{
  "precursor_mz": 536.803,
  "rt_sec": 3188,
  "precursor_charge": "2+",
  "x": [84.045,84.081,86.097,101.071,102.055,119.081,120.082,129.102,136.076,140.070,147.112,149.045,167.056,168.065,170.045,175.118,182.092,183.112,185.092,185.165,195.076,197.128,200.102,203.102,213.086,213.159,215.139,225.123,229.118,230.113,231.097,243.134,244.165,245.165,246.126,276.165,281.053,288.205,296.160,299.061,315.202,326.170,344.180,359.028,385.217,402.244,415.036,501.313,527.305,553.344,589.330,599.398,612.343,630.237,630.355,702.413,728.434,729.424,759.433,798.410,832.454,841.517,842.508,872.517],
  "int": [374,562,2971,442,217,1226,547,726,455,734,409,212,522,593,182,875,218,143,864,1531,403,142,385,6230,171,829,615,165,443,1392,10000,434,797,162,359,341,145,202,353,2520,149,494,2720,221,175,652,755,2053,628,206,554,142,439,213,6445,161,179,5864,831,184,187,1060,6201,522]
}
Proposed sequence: TELVEVNLR
Estimated probability: 99%
Could also be: none in contention
PTMs: none
Chemical formula: C46H81N13O16
Cleavages seen: 7 of 8
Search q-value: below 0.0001
Source protein: NADP-dependent oxidoreductase domain-containing protein (A0A7M6UVA9)
Peak identities: 84.045 (imm. E-18), 86.097 (imm. L/I), 102.055 (imm. E), 175.118 (y(1)), 185.165 (internal LV-28), 203.102 (a(2)), 213.086 (b(2)-18), 213.159 (internal LV), 215.139 (internal EL-28), 225.123 (internal EL-18), 229.118 (internal VE), 231.097 (b(2)), 243.134 (internal EL), 288.205 (y(2)), 326.170 (b(3)-18), 344.180 (b(3)), 385.217 (y(3)-17), 402.244 (y(3)), 501.313 (y(4)), 612.343 (y(5)-18), 630.355 (y(5)), 729.424 (y(6)), 842.508 (y(7))
Apparently also in the isolation window: QALGLALETR (2+), giving 200.102 (b(2)), 276.165 (y(2)), 589.330 (y(5)), 702.413 (y(6)), 759.433 (y(7)), 872.517 (y(8))

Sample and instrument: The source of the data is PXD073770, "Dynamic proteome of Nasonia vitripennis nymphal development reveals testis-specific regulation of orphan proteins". Organism(s): Nasonia vitripennis. Tissues crushed in liquid nitrogen, lysed in PBS with 0.1% SDS and protease inhibitors; 15 µg short-run SDS-PAGE, single band in-gel reduced, alkylated, trypsin-digested; label-free nanoLC-MS/MS on Q Exactive HF. Proteins were proteolysed with trypsin. The instrument used was Q Exactive HF.